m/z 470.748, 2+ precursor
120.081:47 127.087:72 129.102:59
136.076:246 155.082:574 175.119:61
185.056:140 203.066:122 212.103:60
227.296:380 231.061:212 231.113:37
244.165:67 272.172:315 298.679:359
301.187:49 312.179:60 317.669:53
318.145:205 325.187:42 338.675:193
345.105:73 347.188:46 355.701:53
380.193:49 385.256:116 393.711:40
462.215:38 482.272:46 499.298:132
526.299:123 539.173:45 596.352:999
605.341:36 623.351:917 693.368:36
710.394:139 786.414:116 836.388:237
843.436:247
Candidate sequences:
* PGYPGPAGPK, 0.99
Modifications: none
Elemental formula: C44H65N11O12
Calculated mass: 939.4814 Da
Matched intensity: 41%
Backbone bonds with an ion: 6 of 9
Source protein: Collagen alpha-3(VI) chain (COL6A3, P12111)
Protein positions: 2358-2367
Precursor neutral mass: 939.481 Da
Order not fixed by the main ion series: G5-A7, P9-K10
Ions assigned: 127.087 -> a2+, 129.102 -> y1-H2O+, 136.076 -> imm(Y), 155.082 -> b2+, 244.165 -> y2+, 301.187 -> y3+, 312.179 -> y7++, 318.145 -> b3+, 380.193 -> PGPAG internal, 393.711 -> y8++, 526.299 -> y6+, 623.351 -> y7+, 786.414 -> y8+, 843.436 -> y9+

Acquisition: Taxon: Homo sapiens. enzyme=trypsin. Instrument: Orbitrap Exploris 480 (fragmentation by HCD).